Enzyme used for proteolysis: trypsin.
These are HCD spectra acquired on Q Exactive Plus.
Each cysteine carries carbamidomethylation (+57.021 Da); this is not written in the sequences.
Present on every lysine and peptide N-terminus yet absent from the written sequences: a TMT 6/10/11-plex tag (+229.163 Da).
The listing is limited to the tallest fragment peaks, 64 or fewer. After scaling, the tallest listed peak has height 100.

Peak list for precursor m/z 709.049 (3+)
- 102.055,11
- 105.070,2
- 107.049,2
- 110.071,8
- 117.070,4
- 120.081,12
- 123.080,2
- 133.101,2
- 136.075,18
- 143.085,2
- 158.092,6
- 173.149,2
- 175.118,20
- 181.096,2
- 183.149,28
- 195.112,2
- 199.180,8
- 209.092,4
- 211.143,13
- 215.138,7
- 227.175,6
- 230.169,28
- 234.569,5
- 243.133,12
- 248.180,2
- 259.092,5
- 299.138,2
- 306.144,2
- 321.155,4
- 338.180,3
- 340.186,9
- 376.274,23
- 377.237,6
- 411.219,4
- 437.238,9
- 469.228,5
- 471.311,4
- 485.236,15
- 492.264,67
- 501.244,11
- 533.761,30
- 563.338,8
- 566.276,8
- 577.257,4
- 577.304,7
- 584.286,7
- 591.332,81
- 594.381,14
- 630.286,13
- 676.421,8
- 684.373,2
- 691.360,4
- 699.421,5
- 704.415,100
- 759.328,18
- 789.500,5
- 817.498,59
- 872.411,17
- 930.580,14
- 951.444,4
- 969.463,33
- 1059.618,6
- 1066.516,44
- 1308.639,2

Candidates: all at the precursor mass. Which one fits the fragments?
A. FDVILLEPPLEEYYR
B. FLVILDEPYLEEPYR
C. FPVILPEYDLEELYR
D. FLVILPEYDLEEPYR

A = FDVILLEPPLEEYYR.

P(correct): 0.99
Peak labels: 175.118 = y1+, 338.180 = y2+, 501.244 = y3+, 630.286 = y4+, 759.328 = y5+, 872.411 = y6+, 969.463 = y7+, 485.236 = y7++, 1066.516 = y8+, 533.761 = y8++, 1308.639 = y10+, 377.237 = b1+, 492.264 = b2+, 591.332 = b3+, 704.415 = b4+, 817.498 = b5+, 930.580 = b6+, 1059.618 = b7+, 158.092 = y1-NH3+, 321.155 = y2-NH3+, 563.338 = a3+, 676.421 = a4+, 789.500 = a5+, 183.149 = int. PL-CO, 195.112 = int. PP, 199.180 = int. IL-CO, 211.143 = int. PL, 215.138 = int. LE-CO, 227.175 = int. IL, 243.133 = int. LE, 259.092 = int. EE, 340.186 = int. LEP, 437.238 = int. LEPP, 469.228 = int. PLEE, 566.276 = int. PPLEE, 102.055 = Imm-E, 120.081 = Imm-F, 136.075 = Imm-Y, 230.169 = tag ion